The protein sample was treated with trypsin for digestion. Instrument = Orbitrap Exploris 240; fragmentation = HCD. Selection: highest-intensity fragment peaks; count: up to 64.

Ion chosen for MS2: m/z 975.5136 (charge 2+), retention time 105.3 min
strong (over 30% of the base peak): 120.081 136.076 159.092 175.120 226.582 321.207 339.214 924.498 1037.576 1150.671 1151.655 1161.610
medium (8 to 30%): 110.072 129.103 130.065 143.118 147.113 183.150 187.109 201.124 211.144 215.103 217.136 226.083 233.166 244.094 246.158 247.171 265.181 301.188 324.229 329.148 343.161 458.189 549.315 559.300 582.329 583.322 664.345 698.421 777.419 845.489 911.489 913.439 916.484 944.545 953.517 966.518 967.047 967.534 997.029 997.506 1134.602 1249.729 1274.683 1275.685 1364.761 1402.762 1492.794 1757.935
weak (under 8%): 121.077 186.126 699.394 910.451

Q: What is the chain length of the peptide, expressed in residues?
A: Residues: 16.

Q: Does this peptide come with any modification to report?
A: No reportable modification.

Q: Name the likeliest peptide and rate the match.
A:
1. DVNEQDVLLFIDNIFR (confident, 99%)

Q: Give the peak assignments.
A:
120.081	Imm-F
175.120	y1
187.109	a2
215.103	b2
329.148	b3
343.161	int(VNE)
458.189	b4
549.315	y4
664.345	y5
777.419	y6
913.439	b8
924.498	y7
1037.576	y8
1150.671	y9
1249.729	y10
1364.761	y11
1492.794	y12

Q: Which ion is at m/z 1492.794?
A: m/z 1492.794 is due to y12, that is, the last 12 residues (QDVLLFIDNIFR), charge 1+.

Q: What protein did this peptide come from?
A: ATP synthase subunit beta, chloroplastic (atpB, P19366), residues 262 to 277.

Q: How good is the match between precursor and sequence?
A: Calculated m/z: 975.5020; error: +11.9 ppm.

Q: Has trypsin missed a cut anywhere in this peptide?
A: Missed cleavages: none.